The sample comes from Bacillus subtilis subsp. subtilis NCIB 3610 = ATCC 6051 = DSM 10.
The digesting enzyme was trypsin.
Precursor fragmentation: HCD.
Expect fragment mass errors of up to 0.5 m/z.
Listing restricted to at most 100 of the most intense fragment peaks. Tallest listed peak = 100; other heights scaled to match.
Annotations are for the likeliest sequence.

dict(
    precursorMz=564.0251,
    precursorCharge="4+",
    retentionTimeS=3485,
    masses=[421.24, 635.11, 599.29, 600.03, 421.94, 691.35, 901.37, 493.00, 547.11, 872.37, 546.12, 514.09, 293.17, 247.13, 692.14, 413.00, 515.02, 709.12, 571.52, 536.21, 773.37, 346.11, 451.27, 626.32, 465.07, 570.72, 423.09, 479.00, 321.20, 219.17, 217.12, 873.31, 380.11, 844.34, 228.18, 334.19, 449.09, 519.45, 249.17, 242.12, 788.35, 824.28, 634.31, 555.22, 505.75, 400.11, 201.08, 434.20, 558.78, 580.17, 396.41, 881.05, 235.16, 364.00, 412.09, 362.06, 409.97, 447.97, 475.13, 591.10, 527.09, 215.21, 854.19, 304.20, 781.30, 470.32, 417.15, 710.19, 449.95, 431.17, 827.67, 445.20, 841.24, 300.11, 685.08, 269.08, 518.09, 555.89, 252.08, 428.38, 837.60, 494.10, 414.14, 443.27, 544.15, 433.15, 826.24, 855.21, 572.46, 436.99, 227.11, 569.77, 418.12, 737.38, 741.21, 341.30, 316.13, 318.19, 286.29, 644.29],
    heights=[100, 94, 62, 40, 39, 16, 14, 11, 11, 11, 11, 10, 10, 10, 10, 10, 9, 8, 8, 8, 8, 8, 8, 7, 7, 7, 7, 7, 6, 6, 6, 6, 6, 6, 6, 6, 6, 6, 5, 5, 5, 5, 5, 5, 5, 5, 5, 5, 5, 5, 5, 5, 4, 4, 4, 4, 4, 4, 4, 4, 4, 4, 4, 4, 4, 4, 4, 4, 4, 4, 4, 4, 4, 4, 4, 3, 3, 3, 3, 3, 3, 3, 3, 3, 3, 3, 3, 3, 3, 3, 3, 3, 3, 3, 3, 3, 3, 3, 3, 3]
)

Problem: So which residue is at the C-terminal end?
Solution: R = arginine.

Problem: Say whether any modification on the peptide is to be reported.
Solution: Modifications to report: none.

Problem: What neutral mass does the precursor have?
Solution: From (m/z − 1.00728) × 4 we get 2252.071 Da.

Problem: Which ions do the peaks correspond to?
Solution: 304.20 (y2+), 421.24 (y6++), 514.09 (y8++), 599.29 (y10++), 635.11 (y11++), 247.13 (b2+), 346.11 (b3+), 493.00 (b4+), 709.12 (b6+), 872.37 (b7+), 691.35 (y12++ or b6-H2O+), 494.10 (b4+ isotope), 710.19 (b6+ isotope), 873.31 (b7+ isotope)

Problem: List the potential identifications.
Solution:
1. MDVFSEYLAGIADPFHRER, firm, 99%